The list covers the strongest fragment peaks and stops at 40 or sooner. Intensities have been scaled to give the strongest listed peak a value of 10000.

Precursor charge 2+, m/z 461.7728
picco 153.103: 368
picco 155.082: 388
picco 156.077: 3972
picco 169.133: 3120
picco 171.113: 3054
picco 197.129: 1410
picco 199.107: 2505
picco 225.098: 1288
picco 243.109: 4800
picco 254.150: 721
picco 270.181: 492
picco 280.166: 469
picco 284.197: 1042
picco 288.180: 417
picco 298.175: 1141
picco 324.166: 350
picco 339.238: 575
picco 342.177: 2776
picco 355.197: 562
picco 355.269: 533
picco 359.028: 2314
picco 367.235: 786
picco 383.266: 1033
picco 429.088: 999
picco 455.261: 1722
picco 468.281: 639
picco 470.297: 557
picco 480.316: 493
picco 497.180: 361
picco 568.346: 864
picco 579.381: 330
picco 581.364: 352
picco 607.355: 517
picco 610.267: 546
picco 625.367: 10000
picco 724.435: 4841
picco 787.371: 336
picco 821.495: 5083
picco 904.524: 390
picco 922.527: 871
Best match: TPVGLIVSH (confident)
PTMs: none; Chemical formula: C42H71N11O12; Bonds covered: 8 of 8; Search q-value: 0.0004; Source protein: U3 small nucleolar ribonucleoprotein protein IMP4 (IMP4, Q96G21); Protein positions: 145-153; Organism: Homo sapiens; Neutral mass: 921.531 Da
Fragment matches: 156.077 = y(1), 169.133 = int. PV-CO, 171.113 = a(2), 197.129 = int. PV, 199.107 = b(2), 225.098 = y(2)-H2O, 243.109 = y(2), 254.150 = int. PVG, 270.181 = a(3), 280.166 = b(3)-H2O, 284.197 = int. GLI, 298.175 = b(3), 324.166 = y(3)-H2O, 342.177 = y(3), 355.197 = b(4), 367.235 = int. PVGL, 383.266 = int. VGLI, 455.261 = y(4), 468.281 = b(5), 480.316 = int. PVGLI, 568.346 = y(5), 581.364 = b(6), 607.355 = y(6)-H2O, 625.367 = y(6), 724.435 = y(7), 821.495 = y(8)

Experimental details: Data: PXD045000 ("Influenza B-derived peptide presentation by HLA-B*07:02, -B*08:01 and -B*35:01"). The biological source of the sample is Homo sapiens. Sample details: strain: C1R.B*35:01; material: B-lymphoblastoid cells; genotype: transfected with HLA-B*35:01; treatment: uninfected; extract: HLA class I peptides immunopurified with W6/32 antibody; fraction: pool 6. No protease was added before measurement. Tandem mass spectra were obtained on Q Exactive.